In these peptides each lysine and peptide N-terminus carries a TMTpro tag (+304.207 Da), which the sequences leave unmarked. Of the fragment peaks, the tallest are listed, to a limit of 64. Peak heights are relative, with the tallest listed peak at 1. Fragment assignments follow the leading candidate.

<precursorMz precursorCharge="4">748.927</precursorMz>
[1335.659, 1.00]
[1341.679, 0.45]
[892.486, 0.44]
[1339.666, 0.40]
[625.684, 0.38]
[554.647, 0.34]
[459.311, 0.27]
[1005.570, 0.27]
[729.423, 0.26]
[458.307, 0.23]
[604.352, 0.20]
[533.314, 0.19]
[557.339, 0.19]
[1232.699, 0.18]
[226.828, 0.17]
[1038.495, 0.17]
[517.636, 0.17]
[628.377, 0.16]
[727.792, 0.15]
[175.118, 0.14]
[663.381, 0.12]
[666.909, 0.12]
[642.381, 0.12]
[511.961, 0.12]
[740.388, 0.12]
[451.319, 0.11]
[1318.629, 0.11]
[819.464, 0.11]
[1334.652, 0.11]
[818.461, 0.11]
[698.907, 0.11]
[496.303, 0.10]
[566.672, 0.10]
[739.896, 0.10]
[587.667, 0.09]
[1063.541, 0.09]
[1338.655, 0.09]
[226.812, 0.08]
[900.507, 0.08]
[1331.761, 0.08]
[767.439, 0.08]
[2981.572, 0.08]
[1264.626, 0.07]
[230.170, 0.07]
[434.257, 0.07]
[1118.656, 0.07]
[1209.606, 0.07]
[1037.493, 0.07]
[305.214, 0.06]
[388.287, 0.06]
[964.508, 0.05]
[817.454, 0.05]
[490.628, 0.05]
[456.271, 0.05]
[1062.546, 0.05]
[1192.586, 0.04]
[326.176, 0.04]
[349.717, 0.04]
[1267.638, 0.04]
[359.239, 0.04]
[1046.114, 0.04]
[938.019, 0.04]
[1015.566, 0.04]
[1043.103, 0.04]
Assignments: {"y1 +R": 175.12, "y3 +AI": 359.24, "y5 +PT": 557.34, "y6 +A": 628.38, "y7 +T": 729.42, "y8 +Y": 892.49, "y9 +L": 1005.57, "y10 +I": 1118.66, "y11 +N": 1232.70, "y12 +V": 1331.76, "b6": 964.51, "b7 2+ +K": 698.91, "b8 2+ +H": 767.44, "b8 3+": 511.96, "b9 3+ +Q": 554.65, "b10 3+ +V": 587.67, "b11 2+ +N": 938.02, "b11 3+": 625.68, "b12 3+ +I": 663.38, "b6-CH4SO": 900.51, "intact tag": 305.21}
Proposed sequence: M(+15.99)AQVVDKHQVNILYTAPTAIR
Match confidence: 99%
Modifications: oxidation on M1 | Theoretical neutral mass: 2991.6825 Da | Backbone bonds with an ion: 13 of 20 | Observed mass: 2991.679 Da | Order not shown by the fragments: M1-D6, P17-T18, A19-I20

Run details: Protein digestion was performed with trypsin. Note that the instrument was Orbitrap Fusion Lumos.